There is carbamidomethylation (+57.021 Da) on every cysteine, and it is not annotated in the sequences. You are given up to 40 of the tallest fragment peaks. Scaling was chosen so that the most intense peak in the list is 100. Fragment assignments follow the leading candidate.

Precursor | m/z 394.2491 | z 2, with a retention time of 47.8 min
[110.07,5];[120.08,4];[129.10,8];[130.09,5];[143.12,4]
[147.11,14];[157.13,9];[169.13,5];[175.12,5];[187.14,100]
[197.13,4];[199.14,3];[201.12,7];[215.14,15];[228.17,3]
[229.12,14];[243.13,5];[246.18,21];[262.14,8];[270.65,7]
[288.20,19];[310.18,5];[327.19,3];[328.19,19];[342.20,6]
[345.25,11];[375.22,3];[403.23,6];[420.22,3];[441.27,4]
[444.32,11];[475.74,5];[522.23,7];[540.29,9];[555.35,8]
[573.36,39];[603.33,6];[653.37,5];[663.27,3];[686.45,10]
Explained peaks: y1 +K at 147.11, y2 +V at 246.18, y3 +V at 345.25, y4 +V at 444.32, y5 +E at 573.36, y6 +L at 686.45, b2 +TL at 215.14, y1-H2O at 129.10, y1-NH3 at 130.09, y2-H2O at 228.17, y5-H2O at 555.35, b2-H2O at 197.13, a2 at 187.14, internal VV at 199.14, internal EV-CO at 201.12, internal EV at 229.12, internal LE at 243.13, internal EVV-H2O at 310.18, internal EVV at 328.19, internal LEV at 342.20, internal LEVV at 441.27
Likeliest peptide: TLEVVVK
Match confidence: 0.99
Alternative assignments: none
Chemical formula: C36H66N8O11
Precursor mass error: -1.8 ppm
Intensity explained: 73%
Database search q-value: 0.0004
Source protein: Aggrecan core protein (ACAN, P16112)
Protein positions: 145-151
Taxon: Homo sapiens
Termini: one end was not made by the enzyme
Order not shown by the fragments: none

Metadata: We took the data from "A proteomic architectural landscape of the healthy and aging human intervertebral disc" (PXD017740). This one is from Homo sapiens. Recorded for this sample: material: intervertebral disc; extract: 4M guanidine hydrochloride extract, tryptic peptides; fraction: high pH reversed-phase fraction 2. Peptides were generated by digestion with trypsin. Fragmentation was carried out by HCD, with Orbitrap Fusion Lumos as the instrument.